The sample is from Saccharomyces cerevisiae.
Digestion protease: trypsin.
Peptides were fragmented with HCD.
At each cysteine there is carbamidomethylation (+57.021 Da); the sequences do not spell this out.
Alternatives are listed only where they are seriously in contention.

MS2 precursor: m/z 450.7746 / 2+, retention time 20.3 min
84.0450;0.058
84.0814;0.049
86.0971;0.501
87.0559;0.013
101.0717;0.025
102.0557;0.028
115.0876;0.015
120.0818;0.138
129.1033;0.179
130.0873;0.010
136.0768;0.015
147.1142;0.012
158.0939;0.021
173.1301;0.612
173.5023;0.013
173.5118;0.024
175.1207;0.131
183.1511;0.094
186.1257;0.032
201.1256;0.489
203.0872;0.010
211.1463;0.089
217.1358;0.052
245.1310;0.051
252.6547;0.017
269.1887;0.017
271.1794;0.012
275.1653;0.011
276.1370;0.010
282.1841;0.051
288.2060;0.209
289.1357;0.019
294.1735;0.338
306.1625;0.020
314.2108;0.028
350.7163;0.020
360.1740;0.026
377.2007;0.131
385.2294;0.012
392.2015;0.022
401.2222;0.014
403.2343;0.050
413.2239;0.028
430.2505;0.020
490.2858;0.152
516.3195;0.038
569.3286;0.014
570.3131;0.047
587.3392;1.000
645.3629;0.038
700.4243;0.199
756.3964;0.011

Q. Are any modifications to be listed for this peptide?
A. No, none.

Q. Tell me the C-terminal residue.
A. R, that is, arginine.

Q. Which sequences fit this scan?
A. SLLPLAMR [near certain, 99%]

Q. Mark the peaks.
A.
  175.1207 y1+ +R
  306.1625 y2+ +M
  377.2007 y3+ +A
  490.2858 y4+ +L
  587.3392 y5+ +P
  294.1735 y5++
  700.4243 y6+ +L
  350.7163 y6++
  201.1256 b2+ +SL
  314.2108 b3+ +L
  158.0939 y1-NH3+
  289.1357 y2-NH3+
  360.1740 y3-NH3+
  570.3131 y5-NH3+
  173.1301 a2+
  183.1511 LP-CO internal
  203.0872 AM internal
  211.1463 LP internal
  282.1841 PLA internal
  413.2239 PLAM internal
  86.0971 immonium L/I